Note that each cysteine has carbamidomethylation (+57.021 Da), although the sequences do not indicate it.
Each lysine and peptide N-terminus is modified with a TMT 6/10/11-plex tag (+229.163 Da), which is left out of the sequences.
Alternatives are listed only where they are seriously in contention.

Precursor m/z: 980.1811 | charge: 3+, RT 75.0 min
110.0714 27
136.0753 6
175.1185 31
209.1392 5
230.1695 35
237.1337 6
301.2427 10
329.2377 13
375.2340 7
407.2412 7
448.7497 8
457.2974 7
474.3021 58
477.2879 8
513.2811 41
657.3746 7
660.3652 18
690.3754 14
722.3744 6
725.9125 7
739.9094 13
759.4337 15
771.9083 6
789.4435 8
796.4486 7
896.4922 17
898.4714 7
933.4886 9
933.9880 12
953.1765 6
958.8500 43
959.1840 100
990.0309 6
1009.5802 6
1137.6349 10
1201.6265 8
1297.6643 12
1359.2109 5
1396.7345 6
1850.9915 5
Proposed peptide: VQAERPDTM(ox)LGVVCGALHVADVSLR (confidence 99%)
Molecular formula: C122[13C]4H213N36[15N]O39S2; Theoretical neutral mass: 2937.5367 Da; Intensity explained: 82%; Bond coverage: 16 of 24; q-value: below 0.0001
Marked peaks:
110.0714 27 imm H
136.0753 6 ?
175.1185 31 y1
209.1392 5 internal HV-CO
230.1695 35 whole tag
237.1337 6 internal HV
301.2427 10 a1
329.2377 13 b1
375.2340 7 y3
407.2412 7 b5++
448.7497 8 y8++
457.2974 7 b2
474.3021 58 y4
477.2879 8 ?
513.2811 41 b7++
657.3746 7 b4
660.3652 18 y6
690.3754 14 ?
722.3744 6 b11++
725.9125 7 ?
739.9094 13 ?
759.4337 15 y7
771.9083 6 b12++
789.4435 8 ?
796.4486 7 b5-NH3
896.4922 17 y8
898.4714 7 ?
933.4886 9 ?
933.9880 12 ?
953.1765 6 ?
958.8500 43 p-CH4SO+++
959.1840 100 p-CH4SO+++ 13C
990.0309 6 ?
1009.5802 6 y9
1137.6349 10 y11
1201.6265 8 ?
1297.6643 12 y12
1359.2109 5 ?
1396.7345 6 y13
1850.9915 5 ?

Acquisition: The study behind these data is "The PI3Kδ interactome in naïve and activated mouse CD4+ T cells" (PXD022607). Taxon: Mus musculus. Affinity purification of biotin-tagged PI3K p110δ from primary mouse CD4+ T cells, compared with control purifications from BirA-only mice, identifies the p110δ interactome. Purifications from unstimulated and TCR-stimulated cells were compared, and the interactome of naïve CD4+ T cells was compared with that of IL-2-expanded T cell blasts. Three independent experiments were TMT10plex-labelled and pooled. The sample: material: CD4+ T cell blasts; extract: streptavidin affinity purification; mixed: p110δ-AviTag vs control pull-down, unstimulated vs TCR-stimulated. Protease for the digest: trypsin. Mass spectrometer: Q Exactive Plus. Fragmentation method: HCD.